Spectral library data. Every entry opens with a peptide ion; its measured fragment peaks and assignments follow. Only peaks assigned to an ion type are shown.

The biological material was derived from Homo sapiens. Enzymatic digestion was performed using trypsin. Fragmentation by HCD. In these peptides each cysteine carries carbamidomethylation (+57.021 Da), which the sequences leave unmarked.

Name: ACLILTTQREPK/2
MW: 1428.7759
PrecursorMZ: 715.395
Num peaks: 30
102.056 7 immonium E
129.102 18 y1-H2O
147.113 5 y1
199.181 6 internal LI-CO
204.080 11 a2
226.156 5 y2-H2O
227.177 6 internal LI
232.075 80 b2
244.166 41 y2
345.159 93 b3
387.206 6 internal CLI
430.248 11 a4
458.244 28 b4
529.311 6 y4
543.321 15 y9++
571.326 5 b5
599.864 17 y10++
657.371 10 y5
679.879 10 y11++
706.391 8 parent-H2O++
706.889 11 parent-NH3++
758.418 22 y6
841.448 5 y7-H2O
859.463 66 y7
954.533 6 y8-H2O
972.548 100 y8
1085.632 38 y9
1158.629 7 a10
1186.626 32 b10
1198.713 18 y10
P(correct): 0.99